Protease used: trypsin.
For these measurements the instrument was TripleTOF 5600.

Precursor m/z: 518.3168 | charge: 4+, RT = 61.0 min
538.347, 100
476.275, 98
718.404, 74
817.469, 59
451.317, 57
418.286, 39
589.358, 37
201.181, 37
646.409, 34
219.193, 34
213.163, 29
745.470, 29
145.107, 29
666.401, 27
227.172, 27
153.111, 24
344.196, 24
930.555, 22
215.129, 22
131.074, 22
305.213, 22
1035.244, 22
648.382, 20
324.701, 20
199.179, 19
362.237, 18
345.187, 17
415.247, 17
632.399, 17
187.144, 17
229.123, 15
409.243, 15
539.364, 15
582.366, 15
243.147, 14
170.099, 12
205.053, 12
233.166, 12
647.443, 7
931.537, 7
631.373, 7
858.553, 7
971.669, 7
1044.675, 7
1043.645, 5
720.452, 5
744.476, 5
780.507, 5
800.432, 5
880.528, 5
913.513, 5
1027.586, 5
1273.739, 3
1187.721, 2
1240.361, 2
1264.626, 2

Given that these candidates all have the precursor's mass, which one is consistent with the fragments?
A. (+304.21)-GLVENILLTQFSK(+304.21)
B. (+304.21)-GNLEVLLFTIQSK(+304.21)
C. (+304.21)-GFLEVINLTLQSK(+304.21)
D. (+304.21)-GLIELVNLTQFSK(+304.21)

Answer: B
Tally of matched b and y ions: 6 for A, 11 for B, 5 for C and 4 for D.

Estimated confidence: firm
Peaks accounted for:
538.35	y2+
476.28	b2+
718.40	b4+
817.47	b5+
451.32	y1+
589.36	b3+
666.40	y3+
227.17	internal LL
930.56	b6+
305.21	intact tag
324.70	y3-H2O++
199.18	internal LL-CO
362.24	b1+
1043.65	b7+
800.43	b5-NH3+
880.53	y5+
913.51	b6-NH3+
1273.74	b9-H2O+